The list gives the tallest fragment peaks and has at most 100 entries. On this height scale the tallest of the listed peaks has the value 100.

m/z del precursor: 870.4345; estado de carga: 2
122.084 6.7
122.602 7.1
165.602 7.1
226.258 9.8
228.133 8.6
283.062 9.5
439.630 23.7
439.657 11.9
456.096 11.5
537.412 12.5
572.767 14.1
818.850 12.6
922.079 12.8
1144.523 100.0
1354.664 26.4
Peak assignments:
* 1144.523 = y11
* 572.767 = y11^2
* 1354.664 = y13 +PL
* 228.133 = b2 +VQ
ID: VQGTPLPYSAGNFSSSK, 0.60
Observed mass: 1738.854 Da

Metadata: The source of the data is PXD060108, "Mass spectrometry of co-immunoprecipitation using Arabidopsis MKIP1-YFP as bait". Sample: Arabidopsis thaliana. Recorded for this sample: strain: Col-0; extract: anti-YFP co-immunoprecipitate. Digestion protease: trypsin. Spectra were acquired on Q Exactive. Fragments with a clear isotope pattern were recalculated as singly charged ions.